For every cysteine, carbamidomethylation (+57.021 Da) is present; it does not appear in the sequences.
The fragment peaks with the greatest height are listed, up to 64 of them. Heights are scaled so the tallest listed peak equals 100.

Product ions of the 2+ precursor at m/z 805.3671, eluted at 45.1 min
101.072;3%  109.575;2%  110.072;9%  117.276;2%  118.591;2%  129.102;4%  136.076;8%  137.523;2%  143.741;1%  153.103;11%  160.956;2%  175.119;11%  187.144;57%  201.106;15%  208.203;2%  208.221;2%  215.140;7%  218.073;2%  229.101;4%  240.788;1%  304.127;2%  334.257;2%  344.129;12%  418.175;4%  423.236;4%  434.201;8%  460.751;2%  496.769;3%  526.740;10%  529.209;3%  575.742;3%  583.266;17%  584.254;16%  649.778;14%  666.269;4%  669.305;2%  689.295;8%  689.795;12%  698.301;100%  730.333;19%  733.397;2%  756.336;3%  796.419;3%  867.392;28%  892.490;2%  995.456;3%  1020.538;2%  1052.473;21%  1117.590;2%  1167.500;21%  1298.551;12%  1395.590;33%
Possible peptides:
  TIPMDGQHFCFTR - confident, 99%
Modified residues: only the fixed ones; Molecular formula: C70H104N20O20S2; Theoretical neutral mass: 1608.7177 Da; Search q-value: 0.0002; Protein match: Aldehyde dehydrogenase X, mitochondrial (ALDH1B1, P30837); Protein positions: 160-172; Order not shown by the fragments: T1-I2, F11-T12
Peaks accounted for: 101.07 Q immonium, 110.07 H immonium, 175.12 y1+, 187.14 a2+, 201.11 internal PM-CO, 215.14 b2+, 229.10 internal PM, 344.13 internal PMD, 423.24 y3+, 434.20 y6++, 526.74 y8++, 529.21 internal PMDGQ, 575.74 y9-NH3++, 583.27 y4+, 584.25 y9++, 649.78 y10++, 666.27 internal PMDGQH, 689.30 y11-H2O++, 689.80 y11-H2O++ 13C, 698.30 y11++, 730.33 y5+, 867.39 y6+, 995.46 y7+, 1052.47 y8+, 1167.50 y9+, 1298.55 y10+, 1395.59 y11+

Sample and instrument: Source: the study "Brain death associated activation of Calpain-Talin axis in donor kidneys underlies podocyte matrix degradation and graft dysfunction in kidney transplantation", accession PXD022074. Derived from Homo sapiens. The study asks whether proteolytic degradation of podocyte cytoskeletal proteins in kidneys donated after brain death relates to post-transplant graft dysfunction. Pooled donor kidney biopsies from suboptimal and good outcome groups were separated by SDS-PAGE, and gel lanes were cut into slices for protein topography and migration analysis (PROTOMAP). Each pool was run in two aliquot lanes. Sample details: run type: fraction series; material: kidney cortex biopsy, pooled; fraction: gel slice 13. Enzymatic digestion was performed using trypsin. Source instrument: Q Exactive HF.